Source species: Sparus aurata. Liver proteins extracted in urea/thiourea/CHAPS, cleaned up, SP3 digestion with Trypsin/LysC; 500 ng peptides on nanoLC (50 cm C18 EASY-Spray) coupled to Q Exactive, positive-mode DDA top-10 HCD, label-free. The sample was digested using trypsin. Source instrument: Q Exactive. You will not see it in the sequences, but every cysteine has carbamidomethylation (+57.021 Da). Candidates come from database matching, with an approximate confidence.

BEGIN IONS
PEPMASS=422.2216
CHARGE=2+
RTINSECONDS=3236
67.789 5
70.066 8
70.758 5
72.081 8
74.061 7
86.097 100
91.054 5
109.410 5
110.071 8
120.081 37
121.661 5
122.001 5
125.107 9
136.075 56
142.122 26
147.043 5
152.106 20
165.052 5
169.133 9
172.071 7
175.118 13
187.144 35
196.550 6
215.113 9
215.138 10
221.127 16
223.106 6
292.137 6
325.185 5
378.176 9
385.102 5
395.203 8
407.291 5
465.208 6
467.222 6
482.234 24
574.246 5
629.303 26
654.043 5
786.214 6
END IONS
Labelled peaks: immonium T = 74.061 | immonium L/I = 86.097 | immonium F = 120.081 | immonium Y = 136.075 | y1 = 175.118 | a2 = 187.144 | y2-17 = 215.113 | b2 = 215.138 | y3-17 = 378.176 | y3 = 395.203 | y4-17 = 465.208 | y4 = 482.234 | y5 = 629.303
Proposed sequence: LTFSYGR
Est. probability: 95%
Other possibilities: n/a
Formula: C39H58N10O11 | Calculated mass: 842.4287 Da | Matched intensity: 63% | Backbone bonds with an ion: 4 of 6 | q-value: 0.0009 | Precursor neutral mass: 842.429 Da | Order not shown by the fragments: L1-T2, Y5-G6